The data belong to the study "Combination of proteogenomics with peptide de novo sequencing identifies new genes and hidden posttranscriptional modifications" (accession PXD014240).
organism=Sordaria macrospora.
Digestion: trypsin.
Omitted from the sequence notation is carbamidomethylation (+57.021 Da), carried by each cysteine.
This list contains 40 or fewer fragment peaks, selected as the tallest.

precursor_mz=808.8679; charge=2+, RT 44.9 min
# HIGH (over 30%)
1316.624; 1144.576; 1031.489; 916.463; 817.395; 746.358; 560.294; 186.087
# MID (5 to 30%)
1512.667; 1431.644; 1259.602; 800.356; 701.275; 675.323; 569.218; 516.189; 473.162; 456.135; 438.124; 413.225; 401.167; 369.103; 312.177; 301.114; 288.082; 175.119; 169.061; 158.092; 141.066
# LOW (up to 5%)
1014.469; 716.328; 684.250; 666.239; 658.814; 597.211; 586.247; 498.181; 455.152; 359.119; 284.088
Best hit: NADGDLDVAADFTHR (confident)
PTMs: none
Molecular formula: C67H101N21O26
Mass error: -0.9 ppm
Share of listed intensity explained: 92%
Backbone bonds with an ion: 13 of 14
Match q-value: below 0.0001
Labelled peaks:
  817.395 y7
  1031.489 y9
  916.463 y8
  746.358 y6
  1144.576 y10
  560.294 y4
  1316.624 y12
  186.087 b2
  1431.644 y13
  158.092 a2
  675.323 y5
  473.162 b5
  1259.602 y11
  175.119 y1
  288.082 internal DGD
  413.225 y3
  301.114 b3
  701.275 b7
  456.135 b5-NH3
  569.218 b6-NH3
  169.061 b2-NH3
  312.177 y2
  401.167 internal DGDL
  716.328 y13++
  284.088 b3-NH3
  359.119 internal ADGD
  455.152 b5-H2O
  586.247 b6
  684.250 b7-NH3
  658.814 y12++
  1014.469 y9-NH3